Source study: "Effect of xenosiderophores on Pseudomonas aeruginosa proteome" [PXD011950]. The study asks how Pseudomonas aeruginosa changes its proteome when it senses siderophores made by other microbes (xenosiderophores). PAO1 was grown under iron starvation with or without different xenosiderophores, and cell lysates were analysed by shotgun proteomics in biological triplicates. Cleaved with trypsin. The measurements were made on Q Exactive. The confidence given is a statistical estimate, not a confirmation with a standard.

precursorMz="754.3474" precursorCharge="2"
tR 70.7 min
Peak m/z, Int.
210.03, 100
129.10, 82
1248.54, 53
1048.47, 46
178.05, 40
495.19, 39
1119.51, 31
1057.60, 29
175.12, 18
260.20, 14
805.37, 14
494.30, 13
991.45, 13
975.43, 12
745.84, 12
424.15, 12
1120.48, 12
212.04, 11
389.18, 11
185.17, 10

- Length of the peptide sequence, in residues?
  The peptide is 13 residues long.

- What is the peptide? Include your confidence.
  MKEAGWVEDTGER
Estimated confidence: 99%
Runners-up: n/a

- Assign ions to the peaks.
  175.12 y1 | 389.18 b3 | 805.37 y7 | 991.45 y8 | 1048.47 y9 | 1119.51 y10 | 1248.54 y11

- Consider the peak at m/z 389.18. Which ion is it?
  The m/z 389.18 peak is b3, meaning the first 3 residues (MKE), charge 1+.

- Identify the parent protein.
  Nudix hydrolase domain-containing protein (PA4916, Q9HUP7), residues 188 to 200.